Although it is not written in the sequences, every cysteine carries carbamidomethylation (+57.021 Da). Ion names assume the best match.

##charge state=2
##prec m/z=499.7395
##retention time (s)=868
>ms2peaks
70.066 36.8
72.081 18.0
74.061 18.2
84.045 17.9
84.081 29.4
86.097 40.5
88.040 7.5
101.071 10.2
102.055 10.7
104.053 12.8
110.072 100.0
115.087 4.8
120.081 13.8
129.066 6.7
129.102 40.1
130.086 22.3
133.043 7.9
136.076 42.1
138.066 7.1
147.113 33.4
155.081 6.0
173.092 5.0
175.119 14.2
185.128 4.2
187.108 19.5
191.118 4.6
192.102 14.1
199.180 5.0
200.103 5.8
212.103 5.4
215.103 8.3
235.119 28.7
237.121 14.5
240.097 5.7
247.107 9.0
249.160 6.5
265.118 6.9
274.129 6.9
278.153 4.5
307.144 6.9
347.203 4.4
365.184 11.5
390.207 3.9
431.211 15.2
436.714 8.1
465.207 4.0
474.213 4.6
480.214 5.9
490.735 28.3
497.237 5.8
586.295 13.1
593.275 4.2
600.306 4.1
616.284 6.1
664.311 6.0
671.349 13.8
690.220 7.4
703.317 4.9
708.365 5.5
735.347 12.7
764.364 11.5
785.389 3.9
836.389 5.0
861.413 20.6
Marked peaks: 70.066 P immonium | 84.081 K-NH3 immonium | 86.097 L/I immonium | 88.040 D immonium | 104.053 M immonium | 110.072 H immonium | 129.102 y1-H2O | 130.086 y1-NH3 | 147.113 y1 | 155.081 internal PG | 235.119 b2 | 274.129 b3-H2O | 278.153 y2 | 365.184 y3 | 431.211 y8++ | 480.214 y4 | 490.735 prec-H2O++ | 497.237 internal PGNID | 616.284 b6-H2O | 703.317 b7-H2O | 764.364 y7 | 861.413 y8
Interpretation: HPGNIDSMK
Confidence: 99%
Modifications: none
Formula: C41H67N13O14S
Calculated mass: 997.4651 Da
Precursor error: -0.7 ppm
Matched intensity: 55%
Bonds covered: 6 of 8
Termini: one end was not made by the enzyme
Order not shown by the fragments: G3-I5

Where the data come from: The sample material stems from Giardia lamblia ATCC 50803. Trophozoites grown to 80% confluence in TYI-S-33, PBS-washed pellets lysed in octyl glucopyranoside/6 M urea, reduced, alkylated, on-filter trypsin digest; label-free 150 min C18 reversed-phase gradient on Q Exactive Plus Orbitrap. Sample details: material: trophozoite cells; medium: TYI-S-33; strain: WB-C6; genotype: parental, metronidazole sensitive. Protease: trypsin. Acquired on Q Exactive Plus with HCD.